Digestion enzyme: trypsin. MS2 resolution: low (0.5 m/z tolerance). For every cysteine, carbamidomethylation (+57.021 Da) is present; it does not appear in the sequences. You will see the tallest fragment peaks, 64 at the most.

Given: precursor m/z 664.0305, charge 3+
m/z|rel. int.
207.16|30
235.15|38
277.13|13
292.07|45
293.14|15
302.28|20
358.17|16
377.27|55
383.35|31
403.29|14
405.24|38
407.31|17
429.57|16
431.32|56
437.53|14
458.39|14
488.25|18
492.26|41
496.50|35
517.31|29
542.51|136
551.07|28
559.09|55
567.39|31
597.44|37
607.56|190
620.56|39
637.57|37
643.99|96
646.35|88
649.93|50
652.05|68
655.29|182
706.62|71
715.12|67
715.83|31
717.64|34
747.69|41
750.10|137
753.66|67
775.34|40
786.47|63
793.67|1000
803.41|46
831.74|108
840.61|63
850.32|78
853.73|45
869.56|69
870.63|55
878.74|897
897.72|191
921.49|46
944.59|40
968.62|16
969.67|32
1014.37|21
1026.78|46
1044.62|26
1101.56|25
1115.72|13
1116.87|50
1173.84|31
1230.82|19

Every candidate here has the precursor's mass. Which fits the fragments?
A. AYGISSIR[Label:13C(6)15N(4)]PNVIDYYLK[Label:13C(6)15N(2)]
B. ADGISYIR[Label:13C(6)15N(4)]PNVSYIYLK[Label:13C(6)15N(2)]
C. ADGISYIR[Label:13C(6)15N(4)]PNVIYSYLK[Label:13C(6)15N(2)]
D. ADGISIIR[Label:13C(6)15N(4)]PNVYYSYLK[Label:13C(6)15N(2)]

It's A: AYGISSIR[Label:13C(6)15N(4)]PNVIDYYLK[Label:13C(6)15N(2)]. Count of matched b and y ions: 13 for A, 3 for B, 4 for C and 3 for D.

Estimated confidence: very high
Fragment matches: {"207.16": "a2+", "235.15": "b2+", "292.07": "b3+", "405.24": "b4+", "431.32": "y3+", "492.26": "b5+", "649.93": "y10++", "706.62": "y11++", "750.10": "y12++", "793.67": "y13++", "878.74": "y15++", "921.49": "y7+"}